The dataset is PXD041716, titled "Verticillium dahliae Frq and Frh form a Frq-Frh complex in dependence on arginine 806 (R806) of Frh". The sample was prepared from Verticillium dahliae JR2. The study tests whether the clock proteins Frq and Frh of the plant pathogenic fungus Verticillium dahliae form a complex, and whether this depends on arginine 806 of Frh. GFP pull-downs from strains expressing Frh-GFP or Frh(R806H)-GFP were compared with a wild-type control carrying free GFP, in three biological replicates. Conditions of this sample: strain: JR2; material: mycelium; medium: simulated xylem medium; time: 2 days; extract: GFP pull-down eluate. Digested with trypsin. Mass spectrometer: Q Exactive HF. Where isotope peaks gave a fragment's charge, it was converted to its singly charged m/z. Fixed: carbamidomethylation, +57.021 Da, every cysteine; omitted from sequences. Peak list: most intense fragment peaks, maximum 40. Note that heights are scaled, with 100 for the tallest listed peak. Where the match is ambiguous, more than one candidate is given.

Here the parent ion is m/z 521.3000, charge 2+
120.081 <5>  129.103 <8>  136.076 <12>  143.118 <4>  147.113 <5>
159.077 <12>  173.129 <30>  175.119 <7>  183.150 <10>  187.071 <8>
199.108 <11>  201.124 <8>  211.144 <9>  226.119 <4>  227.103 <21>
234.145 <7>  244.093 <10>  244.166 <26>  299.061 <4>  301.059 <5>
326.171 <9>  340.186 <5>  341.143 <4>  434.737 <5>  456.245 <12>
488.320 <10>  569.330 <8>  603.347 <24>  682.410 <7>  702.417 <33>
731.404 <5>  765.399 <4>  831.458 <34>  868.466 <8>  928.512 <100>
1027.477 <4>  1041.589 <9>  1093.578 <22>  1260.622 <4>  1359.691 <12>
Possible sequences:
1) LPEVDLVTR | 99%
Molecular formula: C46H80N12O15
Theoretical neutral mass: 1040.5866 Da
Error: -1.1 ppm
Backbone bonds with an ion: 6 of 8
Measured neutral mass: 1040.585 Da
Peak identities: 175.119 is y1, 488.320 is y4, 603.347 is y5, 702.417 is y6, 831.458 is y7, 928.512 is y8, 211.144 is b2, 340.186 is b3, 456.245 is y8-NH3++, 183.150 is a2, 1041.589 is precursor, 173.129 is internal VT-CO, 199.108 is internal PE-CO, 201.124 is internal VT, 227.103 is internal PE, 326.171 is internal PEV